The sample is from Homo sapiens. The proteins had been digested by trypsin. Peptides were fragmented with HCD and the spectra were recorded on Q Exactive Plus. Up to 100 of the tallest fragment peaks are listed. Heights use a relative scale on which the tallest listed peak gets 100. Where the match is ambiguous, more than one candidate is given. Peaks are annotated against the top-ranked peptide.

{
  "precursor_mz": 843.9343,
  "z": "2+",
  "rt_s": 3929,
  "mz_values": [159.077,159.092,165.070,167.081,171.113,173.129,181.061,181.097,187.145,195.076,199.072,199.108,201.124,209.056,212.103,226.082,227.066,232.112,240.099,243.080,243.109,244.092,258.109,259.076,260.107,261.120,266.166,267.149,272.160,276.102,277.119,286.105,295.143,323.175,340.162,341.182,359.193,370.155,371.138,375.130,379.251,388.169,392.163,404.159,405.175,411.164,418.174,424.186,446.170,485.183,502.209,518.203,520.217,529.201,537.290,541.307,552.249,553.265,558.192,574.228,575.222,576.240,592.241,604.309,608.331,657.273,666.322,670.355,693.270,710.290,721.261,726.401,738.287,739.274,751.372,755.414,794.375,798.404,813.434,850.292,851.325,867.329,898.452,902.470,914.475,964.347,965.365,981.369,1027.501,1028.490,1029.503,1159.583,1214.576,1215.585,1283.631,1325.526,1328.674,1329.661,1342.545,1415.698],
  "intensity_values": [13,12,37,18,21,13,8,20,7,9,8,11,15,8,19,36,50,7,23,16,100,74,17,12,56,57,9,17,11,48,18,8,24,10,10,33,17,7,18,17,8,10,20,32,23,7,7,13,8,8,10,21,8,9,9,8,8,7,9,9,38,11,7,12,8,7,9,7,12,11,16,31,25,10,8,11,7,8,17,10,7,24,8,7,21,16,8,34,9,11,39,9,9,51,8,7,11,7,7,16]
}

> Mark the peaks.
y2 266.166 | y3 379.251 | y6 726.401 | y7 813.434 | y8 914.475 | y9 1029.503 | y10 1215.585 | y11 1328.674 | y12 1415.698 | b2 159.077 | b3 272.160 | b4 359.193 | b4-H2O 341.182 | Imm-W 159.092

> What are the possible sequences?
* TGLSLWDTSPSYIDK(+4): 0.99

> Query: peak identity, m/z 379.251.
The ion y3 accounts for m/z 379.251: the last 3 residues (IDK), charge 1+.

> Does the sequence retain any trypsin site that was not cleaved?
Missed sites: 0.